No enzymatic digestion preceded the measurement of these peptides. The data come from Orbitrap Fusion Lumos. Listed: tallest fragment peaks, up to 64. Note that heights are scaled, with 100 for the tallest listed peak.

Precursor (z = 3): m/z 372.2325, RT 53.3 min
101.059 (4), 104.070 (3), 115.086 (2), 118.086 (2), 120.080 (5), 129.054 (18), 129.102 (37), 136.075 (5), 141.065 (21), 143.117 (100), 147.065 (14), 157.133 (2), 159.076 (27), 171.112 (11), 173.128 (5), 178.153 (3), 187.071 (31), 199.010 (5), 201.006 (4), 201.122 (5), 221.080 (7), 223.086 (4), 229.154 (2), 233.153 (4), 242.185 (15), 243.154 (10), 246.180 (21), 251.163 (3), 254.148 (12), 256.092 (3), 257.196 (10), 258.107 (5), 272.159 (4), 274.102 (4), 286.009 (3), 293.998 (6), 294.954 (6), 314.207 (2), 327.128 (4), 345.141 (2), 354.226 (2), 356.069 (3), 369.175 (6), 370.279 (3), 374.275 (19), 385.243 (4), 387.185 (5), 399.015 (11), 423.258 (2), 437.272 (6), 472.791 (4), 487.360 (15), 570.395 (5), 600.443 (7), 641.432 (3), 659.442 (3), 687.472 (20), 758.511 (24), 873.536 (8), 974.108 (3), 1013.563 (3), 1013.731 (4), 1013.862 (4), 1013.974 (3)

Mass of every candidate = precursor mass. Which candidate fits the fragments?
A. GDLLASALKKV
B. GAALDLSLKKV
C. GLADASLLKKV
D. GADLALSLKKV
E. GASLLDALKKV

The answer is GLADASLLKKV, option C. Matched b and y ions per candidate: 4 for A, 5 for B, 11 for C, 6 for D and 4 for E.

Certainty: 0.99
Fragment matches:
118.086: y1
141.065: int. AS-H2O
143.117: a2
159.076: int. AS
171.112: b2
173.128: int. SL-CO
187.071: int. AD
201.122: int. SL
229.154: y2-NH3
242.185: int. LK
246.180: y2
254.148: int. ASL-H2O
256.092: int. DAS-H2O
257.196: int. KK
258.107: int. ADA
272.159: int. ASL
274.102: int. DAS
314.207: int. SLL
345.141: int. ADAS
370.279: int. LKK
374.275: y3
385.243: int. ASLL
387.185: int. DASL
437.272: y8++
472.791: y9++
487.360: y4
600.443: y5
687.472: y6
758.511: y7
873.536: y8